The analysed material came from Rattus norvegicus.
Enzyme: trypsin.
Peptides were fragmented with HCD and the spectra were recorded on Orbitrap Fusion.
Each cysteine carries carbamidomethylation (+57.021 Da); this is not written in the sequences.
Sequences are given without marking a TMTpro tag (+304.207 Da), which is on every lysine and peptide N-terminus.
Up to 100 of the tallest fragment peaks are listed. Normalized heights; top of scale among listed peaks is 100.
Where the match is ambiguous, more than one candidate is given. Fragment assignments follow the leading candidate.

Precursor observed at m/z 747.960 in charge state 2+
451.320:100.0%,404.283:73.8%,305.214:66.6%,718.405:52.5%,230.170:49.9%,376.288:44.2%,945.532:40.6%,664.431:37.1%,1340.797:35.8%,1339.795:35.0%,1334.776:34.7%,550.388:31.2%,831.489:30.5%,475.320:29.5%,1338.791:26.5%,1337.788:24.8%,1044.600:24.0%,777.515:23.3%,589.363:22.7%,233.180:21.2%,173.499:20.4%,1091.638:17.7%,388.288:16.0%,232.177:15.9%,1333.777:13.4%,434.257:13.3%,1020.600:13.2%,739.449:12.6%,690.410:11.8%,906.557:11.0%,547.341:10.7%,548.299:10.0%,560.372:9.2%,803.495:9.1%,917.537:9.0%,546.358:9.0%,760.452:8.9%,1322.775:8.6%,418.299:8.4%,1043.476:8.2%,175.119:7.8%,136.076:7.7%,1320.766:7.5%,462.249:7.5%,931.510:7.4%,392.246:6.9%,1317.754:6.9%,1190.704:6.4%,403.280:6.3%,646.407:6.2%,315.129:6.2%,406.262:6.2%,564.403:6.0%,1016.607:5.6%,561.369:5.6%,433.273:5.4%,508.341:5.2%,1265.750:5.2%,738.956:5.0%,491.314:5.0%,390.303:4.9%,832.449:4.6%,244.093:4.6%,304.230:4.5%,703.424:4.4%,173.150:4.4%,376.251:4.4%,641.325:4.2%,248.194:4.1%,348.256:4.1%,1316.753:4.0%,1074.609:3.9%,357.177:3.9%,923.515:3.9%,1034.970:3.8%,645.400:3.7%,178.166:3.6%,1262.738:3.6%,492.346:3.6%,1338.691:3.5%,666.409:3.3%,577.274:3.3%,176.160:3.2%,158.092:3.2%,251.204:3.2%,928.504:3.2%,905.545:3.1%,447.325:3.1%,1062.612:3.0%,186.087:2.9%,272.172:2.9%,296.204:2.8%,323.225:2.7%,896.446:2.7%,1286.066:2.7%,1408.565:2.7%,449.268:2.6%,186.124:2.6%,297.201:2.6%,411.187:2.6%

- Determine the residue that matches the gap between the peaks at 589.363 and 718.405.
  The separation is 129.042, consistent with glutamate (E) at residue mass 129.043.

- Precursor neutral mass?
  The m/z less the proton mass (1.00728), all multiplied by 2, is 1493.905 Da.

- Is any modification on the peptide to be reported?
  No, there is none to report.

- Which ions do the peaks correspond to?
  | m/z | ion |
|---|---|
| 451.320 | y1 |
| 550.388 | y2 |
| 664.431 | y3 |
| 777.515 | y4 |
| 906.557 | y5 |
| 1020.600 | y6 |
| 1091.638 | y7 |
| 404.283 | b1 |
| 475.320 | b2 |
| 589.363 | b3 |
| 718.405 | b4 |
| 831.489 | b5 |
| 945.532 | b6 |
| 1044.600 | b7 |
| 1074.609 | y7-NH3 |
| 928.504 | b6-NH3 |
| 376.288 | a1 |
| 447.325 | a2 |
| 561.369 | a3 |
| 690.410 | a4 |
| 803.495 | a5 |
| 917.537 | a6 |
| 1016.607 | a7 |
| 738.956 | precursor-H2O++ |
| 739.449 | precursor-NH3++ |
| 158.092 | int(AN-CO) |
| 186.087 | int(AN) |
| 244.093 | int(NE) |
| 315.129 | int(ANE) |
| 357.177 | int(NEL) |
| 305.214 | intact tag |

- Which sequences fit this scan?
  VANELNVK
Chance of being right: 0.99

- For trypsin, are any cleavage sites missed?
  No missed cleavages.

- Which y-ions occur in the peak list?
  y1, y2, y3, y4, y5, y6 and y7.

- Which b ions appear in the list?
  b1, b2, b3, b4, b5, b6 and b7.

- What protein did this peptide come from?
  Solute carrier family 66 member 2 (Slc66a2, Q5M880), residues 100 to 107.